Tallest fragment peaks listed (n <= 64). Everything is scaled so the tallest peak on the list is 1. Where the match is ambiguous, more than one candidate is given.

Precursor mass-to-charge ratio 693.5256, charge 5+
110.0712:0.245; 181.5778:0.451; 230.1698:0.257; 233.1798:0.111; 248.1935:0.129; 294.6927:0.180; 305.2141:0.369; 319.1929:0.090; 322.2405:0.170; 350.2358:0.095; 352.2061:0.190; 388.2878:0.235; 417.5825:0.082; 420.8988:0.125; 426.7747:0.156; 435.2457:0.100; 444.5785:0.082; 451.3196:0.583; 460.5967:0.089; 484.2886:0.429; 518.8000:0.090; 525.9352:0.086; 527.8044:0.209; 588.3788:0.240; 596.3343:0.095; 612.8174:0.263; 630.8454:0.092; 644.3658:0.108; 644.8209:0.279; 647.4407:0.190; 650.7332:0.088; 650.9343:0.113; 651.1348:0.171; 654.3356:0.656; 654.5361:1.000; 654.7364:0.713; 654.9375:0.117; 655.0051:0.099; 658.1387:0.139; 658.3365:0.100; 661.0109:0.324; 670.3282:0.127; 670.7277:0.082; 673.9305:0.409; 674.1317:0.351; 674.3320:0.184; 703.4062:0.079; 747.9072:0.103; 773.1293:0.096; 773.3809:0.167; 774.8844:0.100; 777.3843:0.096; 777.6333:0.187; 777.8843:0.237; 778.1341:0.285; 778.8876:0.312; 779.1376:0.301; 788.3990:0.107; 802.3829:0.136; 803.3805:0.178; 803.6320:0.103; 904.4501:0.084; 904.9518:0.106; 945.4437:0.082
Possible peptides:
  (tmtpro)-K(tmtpro)DDSHS(ph)AEDS(ph)EDEK(tmtpro)DDHK(tmtpro) (95%)
  (tmtpro)-K(tmtpro)DDS(ph)HSAEDS(ph)EDEK(tmtpro)DDHK(tmtpro) (5%)
PTMs: a TMTpro tag on the N-terminus, a TMTpro tag on K1, phosphorylation on S6, phosphorylation on S10, a TMTpro tag on K14 and a TMTpro tag on K18 | Chemical formula: C113[13C]28H225N29[15N]8O58P2 | Calculated monoisotopic mass: 3462.5972 Da | Precursor mass error: -1.6 ppm | Matched intensity: 34% | Protein: Nuclear ubiquitous casein and cyclin-dependent kinase substrate 1 (Nucks1, Q80XU3) | Protein positions: 70-87 | Organism: Mus musculus | Precursor neutral mass: 3462.592 Da | Residues whose order the peaks leave open: K1-D2, S6-E11, K14-D15
Annotated peaks for the leading candidate:
451.3196	y1
588.3788	y2
294.6927	y2(2+)
703.4062	y3
352.2061	y3(2+)
417.5825	y5(3+)
460.5967	y6(3+)
747.9072	y7(2+)
426.7747	b2(2+)
484.2886	b3(2+)
527.8044	b4(2+)
596.3343	b5(2+)
904.4501	y10-H3PO4(2+)
518.8000	b4-H2O(2+)
630.8454	b6-H3PO4(2+)
788.3990	b9-H3PO4(2+)
673.9305	parent-H3PO4(5+)
110.0712	imm H
305.2141	intact tag
674.1317	parent-H3PO4(5+) 13C
674.3320	parent-H3PO4(5+) 13C2
904.9518	y10-H3PO4(2+) 13C

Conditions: Taxon: Mus musculus. Recorded for this sample: material: bone marrow-derived macrophages. Protease: trypsin. Instrument = Orbitrap Eclipse; fragmentation = HCD.